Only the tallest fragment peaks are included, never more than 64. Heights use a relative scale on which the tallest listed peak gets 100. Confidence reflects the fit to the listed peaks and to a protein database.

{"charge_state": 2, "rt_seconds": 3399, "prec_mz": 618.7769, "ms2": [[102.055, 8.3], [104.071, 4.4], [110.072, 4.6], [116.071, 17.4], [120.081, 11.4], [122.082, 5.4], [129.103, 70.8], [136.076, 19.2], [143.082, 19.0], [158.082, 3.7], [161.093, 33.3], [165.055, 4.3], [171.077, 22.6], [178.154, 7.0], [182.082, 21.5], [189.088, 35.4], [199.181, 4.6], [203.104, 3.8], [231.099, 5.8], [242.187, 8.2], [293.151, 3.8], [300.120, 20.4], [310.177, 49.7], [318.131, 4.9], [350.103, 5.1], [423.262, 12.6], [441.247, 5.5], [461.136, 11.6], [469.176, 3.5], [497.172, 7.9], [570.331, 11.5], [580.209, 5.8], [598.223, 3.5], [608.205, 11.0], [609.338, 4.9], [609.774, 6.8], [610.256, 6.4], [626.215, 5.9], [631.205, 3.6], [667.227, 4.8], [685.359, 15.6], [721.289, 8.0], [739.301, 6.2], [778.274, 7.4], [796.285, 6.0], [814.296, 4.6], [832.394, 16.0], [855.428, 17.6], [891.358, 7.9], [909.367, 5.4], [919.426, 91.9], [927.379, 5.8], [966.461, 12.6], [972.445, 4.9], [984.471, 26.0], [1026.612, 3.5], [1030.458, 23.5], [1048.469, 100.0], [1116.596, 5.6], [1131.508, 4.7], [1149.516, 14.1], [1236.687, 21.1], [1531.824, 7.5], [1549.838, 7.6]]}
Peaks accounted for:
182.082 → y1 +Y
310.177 → y2 +K
423.262 → y3 +L
570.331 → y4 +F
685.359 → y5 +D
832.394 → y6 +M(ox)
919.426 → y7 +S
1048.469 → y8 +E
1149.516 → y9 +T
189.088 → b2 +ST
318.131 → b3 +E
667.227 → b6 +SM(ox)D
814.296 → b7 +F
927.379 → b8 +L
293.151 → y2-17
855.428 → y7-64
984.471 → y8-64
1030.458 → y8-18
1131.508 → y9-18
171.077 → b2-18
300.120 → b3-18
796.285 → b7-18
909.367 → b8-18
161.093 → a2
609.774 → parent-18^2
203.104 → internal TE-28
231.099 → internal TE
242.187 → internal LK
350.103 → internal SM(ox)D
497.172 → internal SM(ox)DF
102.055 → immonium E
120.081 → immonium F
136.076 → immonium Y
Best candidate: STESM(ox)DFLKY (prob. 99%)
Elemental formula: C54H81N11O20S
Calculated mass: 1235.5380 Da
Precursor mass error: +1.0 ppm
Explained intensity: 68%
Bond coverage: 9 of 9
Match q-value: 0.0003
From protein: Nardilysin (NRDC, O43847)
Location: 867-876
Taxon: Homo sapiens
Order not fixed by the main ion series: none

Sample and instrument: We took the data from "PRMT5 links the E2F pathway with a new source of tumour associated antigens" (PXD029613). The sample was prepared from Homo sapiens. The sample: strain: HCT116; material: colon cancer cells. Enzyme: none (no digestion step). Instrument of acquisition: Orbitrap Fusion Lumos.